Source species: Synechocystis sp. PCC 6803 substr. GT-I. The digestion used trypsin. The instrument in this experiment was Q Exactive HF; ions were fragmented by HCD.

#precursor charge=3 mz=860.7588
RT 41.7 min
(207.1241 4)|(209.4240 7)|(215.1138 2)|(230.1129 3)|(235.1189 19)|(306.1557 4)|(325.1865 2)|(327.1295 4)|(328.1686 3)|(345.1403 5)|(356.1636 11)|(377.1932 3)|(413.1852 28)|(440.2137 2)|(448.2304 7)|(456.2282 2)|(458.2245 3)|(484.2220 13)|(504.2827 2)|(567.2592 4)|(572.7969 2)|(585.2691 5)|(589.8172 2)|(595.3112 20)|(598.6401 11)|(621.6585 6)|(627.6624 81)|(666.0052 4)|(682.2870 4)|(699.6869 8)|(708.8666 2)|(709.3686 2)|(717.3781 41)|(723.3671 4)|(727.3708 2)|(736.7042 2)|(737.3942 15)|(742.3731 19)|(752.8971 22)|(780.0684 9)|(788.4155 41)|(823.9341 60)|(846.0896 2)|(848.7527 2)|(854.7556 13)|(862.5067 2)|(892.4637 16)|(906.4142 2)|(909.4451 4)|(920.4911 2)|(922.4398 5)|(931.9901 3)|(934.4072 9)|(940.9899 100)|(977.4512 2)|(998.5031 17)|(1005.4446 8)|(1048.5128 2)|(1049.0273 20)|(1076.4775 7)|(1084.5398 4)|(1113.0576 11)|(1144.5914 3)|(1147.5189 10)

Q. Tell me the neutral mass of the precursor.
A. 2579.255 Da, calculated as (m/z − 1.00728) × 3.

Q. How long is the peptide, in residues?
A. 26 amino acid residues.

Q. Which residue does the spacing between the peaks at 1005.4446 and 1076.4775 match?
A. The gap comes to 71.0329. The residue that fits is alanine (A), residue mass 71.0371.

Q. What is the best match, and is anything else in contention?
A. [-17.0265]-QMIGATDPHAAAPGTIRGDYGVSVGR
Confidence: very high

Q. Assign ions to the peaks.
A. 940.9899: y19(2+); 823.9341: y17(2+); 788.4155: y16(2+); 717.3781: y14(2+); 413.1852: b4; 752.8971: y15(2+); 1049.0273: y21(2+); 742.3731: y23(3+); 235.1189: internal PH; 998.5031: y20(2+); 892.4637: y18(2+); 737.3942: y7; 854.7556: precursor-H2O(3+); 484.2220: b5; 356.1636: b3; 1113.0576: y23(2+); 1147.5189: b12; 780.0684: y24(3+); 934.4072: b9; 1005.4446: b10; 1076.4775: b11; 448.2304: internal PHAAA; 345.1403: internal GATD; 585.2691: b6; 922.4398: b19(2+); 306.1557: internal PHA; 207.1241: internal PH-CO; 567.2592: b6-H2O; 909.4451: y9; 682.2870: b7-H2O; 1084.5398: y22(2+); 328.1686: a3; 931.9901: y19-H2O(2+); 377.1932: internal PHAA; 230.1129: internal GAT; 456.2282: a5; 906.4142: a9; 1048.5128: y10-NH3; 977.4512: a10; 709.3686: y14-NH3(2+) M+1; 215.1138: y2-NH3; 589.8172: y11(2+); 708.8666: y14-NH3(2+)